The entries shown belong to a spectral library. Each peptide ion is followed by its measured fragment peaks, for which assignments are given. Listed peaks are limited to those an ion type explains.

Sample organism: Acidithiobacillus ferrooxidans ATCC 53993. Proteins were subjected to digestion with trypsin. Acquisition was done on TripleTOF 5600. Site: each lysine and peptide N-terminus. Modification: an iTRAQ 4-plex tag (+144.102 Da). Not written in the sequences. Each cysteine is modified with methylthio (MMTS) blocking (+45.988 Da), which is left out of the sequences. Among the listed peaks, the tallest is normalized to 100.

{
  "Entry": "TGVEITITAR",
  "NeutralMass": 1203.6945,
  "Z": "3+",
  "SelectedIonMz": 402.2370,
  "mz": [102.056,145.110,158.093,229.128,246.159,303.178,347.207,374.256,460.291,531.294,561.346,674.421,727.410,745.426],
  "height": [14,42,18,16,45,33,51,86,39,100,40,8,10,4],
  "annotation": ["imm(E)","cleaved tag","y1-NH3","y2-NH3","b1","b2","y3","a3","y4","b4","y5","y6","b6-H2O","b6"]
}
Probability correct: 99%

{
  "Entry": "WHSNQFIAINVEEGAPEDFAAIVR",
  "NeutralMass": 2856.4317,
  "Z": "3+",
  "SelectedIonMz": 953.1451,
  "mz": [175.118,228.133,331.184,335.157,468.243,509.277,529.274,537.259,560.232,651.314,669.330,676.408,769.386,791.437,797.373,920.472,926.421,944.440,1000.487,1017.532,1040.520,1057.529,1088.558,1110.571,1128.567,1145.589,1241.638,1256.620,1274.625,1355.683,1385.642,1403.678,1502.761,1598.781,1616.781],
  "height": [7,6,10,8,12,5,22,5,7,8,17,45,6,18,96,18,7,46,6,100,4,29,17,6,37,39,12,4,34,9,9,35,13,7,16],
  "annotation": ["y1","int IN","b1","b4²⁺","b2","y9²⁺","b7²⁺","b3-H2O","int PEDFA","b4-H2O","b4","y6","a5","y7","b5","y8","b6-H2O","b6","y9-NH3","y9","b7-NH3","b7","y10","b8-H2O","b8","y11","b9","y12-H2O","y12","b10","y13-H2O","y13","y14","y15-H2O","y15"]
}
Probability correct: 99%

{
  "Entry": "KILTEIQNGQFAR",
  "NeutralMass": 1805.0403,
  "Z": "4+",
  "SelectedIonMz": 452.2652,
  "mz": [120.083,158.092,175.120,209.157,229.132,246.156,372.769,393.224,417.303,428.284,502.395,504.255,513.358,521.284,530.392,561.271,578.303,615.479,643.467,675.315,692.346,726.514,744.523,845.565,855.546,873.565,986.654],
  "height": [51,21,47,33,21,51,24,100,51,20,48,35,21,34,45,14,48,40,46,24,51,49,8,19,19,84,5],
  "annotation": ["imm(F)","y1-NH3","y1","b1²⁺","y2-NH3","y2","b4²⁺","y3","b1","b5-H2O²⁺","a2","y4-NH3","b2-NH3","y4","b2","y5-NH3","y5","a3","b3","y6-NH3","y6","b4-H2O","b4","a5","b5-H2O","b5","b6"]
}
Probability correct: 99%

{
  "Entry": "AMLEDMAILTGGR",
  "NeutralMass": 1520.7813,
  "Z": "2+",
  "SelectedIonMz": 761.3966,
  "mz": [112.088,145.111,158.093,175.119,188.152,203.084,216.149,232.142,243.135,245.075,245.133,247.076,272.134,289.162,316.170,318.110,319.192,329.170,347.188,358.160,373.183,376.119,390.209,431.194,432.275,447.151,460.271,486.264,489.199,503.292,561.316,589.312,599.349,616.375,686.325,687.412,704.341,800.443,807.390,818.455,835.379,878.417,906.420,915.477,916.460,933.482,1019.494,1044.513,1062.527,1132.574,1157.593,1175.609,1288.643,1306.652,1521.783],
  "height": [2,14,4,6,21,2,41,2,2,3,2,3,8,9,5,8,12,2,51,8,12,5,14,4,20,8,32,8,5,20,3,24,2,16,2,25,61,4,4,80,22,2,35,2,5,58,13,11,79,3,4,60,4,70,100],
  "annotation": ["imm(R-NH3)","cleaved tag","y1-NH3","y1","a1","int MA","b1","y2","int LE","int ED","int ML","int DM","y3-NH3","y3","int MAI","int DMA","a2","b2-H2O","b2","int LED","y4-NH3","int EDM","y4","int DMAI","a3","int EDMA","b3","y5-NH3","int MLED","y5","a4","b4","y6-NH3","y6","b5-H2O","y7","b5","y8-H2O","a6","y8","b6","a7","b7","y9-H2O","y9-NH3","y9","b8","y10-H2O","y10","b9","y11-H2O","y11","y12-H2O","y12","prec"]
}
Probability correct: 99%

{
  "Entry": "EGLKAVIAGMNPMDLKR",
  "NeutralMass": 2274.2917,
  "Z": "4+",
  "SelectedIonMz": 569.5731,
  "mz": [104.052,145.109,175.119,242.150,246.157,274.148,331.171,344.126,416.262,452.258,500.330,509.281,560.394,564.347,603.304,630.328,658.390,675.423,688.451,695.373,716.455,729.404,787.489,789.443,806.457,858.555,885.521,886.551,903.515,1000.538,1017.554,1070.672,1205.628,1276.659],
  "height": [23,42,32,13,20,19,17,24,38,34,43,16,47,24,14,14,18,34,13,13,37,22,95,12,26,75,13,100,81,17,25,17,17,13],
  "annotation": ["imm(M)","cleaved tag","y1","int IAG","a1","b1","b2","int PMD","a3","y6²⁺","b7²⁺","y7²⁺","y3","b9²⁺","y9²⁺","y10-NH3²⁺","y4-NH3","y4","a4","y11²⁺","b4","int PMDLK","b5","y5-NH3","y5","a6","y6-H2O","b6","y6","y7-NH3","y7","b8","y9","y10"]
}
Probability correct: 99%